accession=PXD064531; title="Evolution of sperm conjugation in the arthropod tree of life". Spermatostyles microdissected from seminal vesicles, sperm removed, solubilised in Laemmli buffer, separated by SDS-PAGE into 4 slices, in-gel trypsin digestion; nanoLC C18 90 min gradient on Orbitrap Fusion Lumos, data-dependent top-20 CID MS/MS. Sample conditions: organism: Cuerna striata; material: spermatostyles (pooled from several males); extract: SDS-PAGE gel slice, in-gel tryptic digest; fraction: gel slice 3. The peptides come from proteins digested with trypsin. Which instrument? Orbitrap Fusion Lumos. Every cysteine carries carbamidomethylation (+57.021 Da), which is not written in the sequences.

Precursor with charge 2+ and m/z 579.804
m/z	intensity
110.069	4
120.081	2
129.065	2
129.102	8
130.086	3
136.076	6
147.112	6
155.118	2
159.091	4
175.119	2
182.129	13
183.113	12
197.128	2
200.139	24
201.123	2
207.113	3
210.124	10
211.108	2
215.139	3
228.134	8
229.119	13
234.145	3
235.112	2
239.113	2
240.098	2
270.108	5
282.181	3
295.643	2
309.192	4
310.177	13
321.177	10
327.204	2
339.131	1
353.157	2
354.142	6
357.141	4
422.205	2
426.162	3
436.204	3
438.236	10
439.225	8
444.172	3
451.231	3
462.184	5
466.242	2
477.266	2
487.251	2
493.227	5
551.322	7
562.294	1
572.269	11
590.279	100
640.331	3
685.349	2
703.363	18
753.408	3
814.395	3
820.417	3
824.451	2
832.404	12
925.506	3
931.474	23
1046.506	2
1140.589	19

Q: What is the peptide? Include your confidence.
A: QVVEIPGDSSK [confident]

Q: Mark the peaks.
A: y1-H2O 129.102 | y1-NH3 130.086 | y1 147.112 | a2 200.139 | internal VE-CO 201.123 | b2-H2O 210.124 | b2-NH3 211.108 | b2 228.134 | internal VE 229.119 | y2 234.145 | internal PGD 270.108 | y6++ 295.643 | b3-H2O 309.192 | b3-NH3 310.177 | y3 321.177 | b3 327.204 | internal PGDS 357.141 | y4 436.204 | b4-H2O 438.236 | internal PGDSS 444.172 | y9++ 466.242 | y5 493.227 | b5-H2O 551.322 | y6-H2O 572.269 | y6 590.279 | y7-H2O 685.349 | y7 703.363 | y8-H2O 814.395 | b8-H2O 820.417 | y8 832.404 | y9 931.474
Probable second peptide in the scan: YATALYSAATK (2+, m/z 580.30): y5 477.266 | y6 640.331 | y8 824.451 | y9 925.506